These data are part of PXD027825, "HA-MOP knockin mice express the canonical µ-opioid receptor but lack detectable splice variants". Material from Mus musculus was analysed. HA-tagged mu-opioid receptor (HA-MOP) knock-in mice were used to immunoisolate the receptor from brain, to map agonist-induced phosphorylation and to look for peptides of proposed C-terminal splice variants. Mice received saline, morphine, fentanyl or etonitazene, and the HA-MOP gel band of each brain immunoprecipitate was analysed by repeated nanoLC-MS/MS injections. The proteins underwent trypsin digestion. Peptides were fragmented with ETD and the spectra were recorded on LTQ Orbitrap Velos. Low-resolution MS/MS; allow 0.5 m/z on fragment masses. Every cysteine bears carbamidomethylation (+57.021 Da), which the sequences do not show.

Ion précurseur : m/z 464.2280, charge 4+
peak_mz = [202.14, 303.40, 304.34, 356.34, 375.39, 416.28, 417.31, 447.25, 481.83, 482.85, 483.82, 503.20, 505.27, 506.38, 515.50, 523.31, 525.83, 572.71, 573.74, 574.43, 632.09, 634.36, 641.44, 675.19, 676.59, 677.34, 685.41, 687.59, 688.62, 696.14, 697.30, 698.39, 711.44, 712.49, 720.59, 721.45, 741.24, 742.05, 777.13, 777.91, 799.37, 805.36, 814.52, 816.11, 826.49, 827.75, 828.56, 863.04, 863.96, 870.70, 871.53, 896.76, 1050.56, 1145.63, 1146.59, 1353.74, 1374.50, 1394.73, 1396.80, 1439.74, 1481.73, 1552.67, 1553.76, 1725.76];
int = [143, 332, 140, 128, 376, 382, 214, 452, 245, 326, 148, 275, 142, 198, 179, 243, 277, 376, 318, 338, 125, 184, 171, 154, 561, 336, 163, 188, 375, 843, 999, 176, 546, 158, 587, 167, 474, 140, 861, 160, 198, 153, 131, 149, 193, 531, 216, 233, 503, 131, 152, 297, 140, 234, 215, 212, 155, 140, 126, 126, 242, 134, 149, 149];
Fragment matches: 202.14 z2, 303.40 z3, 375.39 c3, 416.28 z4, 503.20 c4, 515.50 z9++, 525.83 c9++, 572.71 z10++, 574.43 c5, 641.44 z11++, 676.59 z6, 711.44 c6, 720.59 c12++, 741.24 z13++, 777.13 c13++, 805.36 z7, 814.52 z14++, 826.49 c7, 827.75 c14++, 863.04 z15++ or c15++, 1050.56 c9, 1439.74 c12, 1552.67 c13
Candidate: LPM(ox)QAHDSHEM(ox)LLTAK (high)
Chemical formula: C78H128N22O26S2; Precursor error: +0.9 ppm; Bond coverage: 11 of 15; Taxon: Mus musculus